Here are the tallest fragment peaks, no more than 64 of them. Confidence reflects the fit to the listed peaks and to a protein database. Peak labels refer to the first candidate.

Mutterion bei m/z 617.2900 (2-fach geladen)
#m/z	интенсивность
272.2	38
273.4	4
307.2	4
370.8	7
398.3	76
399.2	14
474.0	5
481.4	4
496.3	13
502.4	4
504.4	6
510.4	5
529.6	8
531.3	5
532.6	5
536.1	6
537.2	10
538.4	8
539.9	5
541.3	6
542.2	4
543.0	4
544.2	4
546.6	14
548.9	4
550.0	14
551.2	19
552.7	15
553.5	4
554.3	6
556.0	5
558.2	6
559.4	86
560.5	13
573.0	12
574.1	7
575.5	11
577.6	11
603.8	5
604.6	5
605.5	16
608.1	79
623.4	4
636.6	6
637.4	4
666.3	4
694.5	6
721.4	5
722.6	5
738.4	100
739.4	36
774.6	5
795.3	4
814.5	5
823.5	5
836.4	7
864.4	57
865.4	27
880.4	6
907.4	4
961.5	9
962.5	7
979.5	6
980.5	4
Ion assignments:
- 272.2: y2 +PR
- 496.3: y4 +GS[+79.9663]
- 836.4: y7 +PQD
- 907.4: y8 +A
- 623.4: b6
- 962.5: b9 +DGS[+79.9663]
- 880.4: y9-H3PO4
- 979.5: y10-H3PO4
- 605.5: b6-H2O
- 864.4: b9-H3PO4
- 398.3: b4 or y4-H3PO4
- 738.4: b7 or y7-H3PO4
- 961.5: b10-H3PO4 or y9-NH3
- 608.1: prec-H2O^2+
- 865.4: b9-H3PO4 13C
- 980.5: y10-H3PO4 13C
Interpretation: RVAAPQDGS[+79.9663]PR
Confidence: 99%
Also possible: none in contention
Chemical formula: C47H81N18O19P
Error: -0.7 ppm
Intensity explained: 51%
Bonds covered: 5 of 10
Protein: Steroid receptor RNA activator 1 (Sra1, Q80VJ2)
Organism: Mus musculus
Observed mass: 1232.565 Da

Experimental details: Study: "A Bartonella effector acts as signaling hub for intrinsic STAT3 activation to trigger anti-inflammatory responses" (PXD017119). The biological source of the sample is Mus musculus. The sample: strain: JAWS II; extract: TiO2 phosphopeptide enrichment. Mass spectrometer used: LTQ Orbitrap Elite. Fragments were measured at unit resolution, so match them within 0.5 m/z.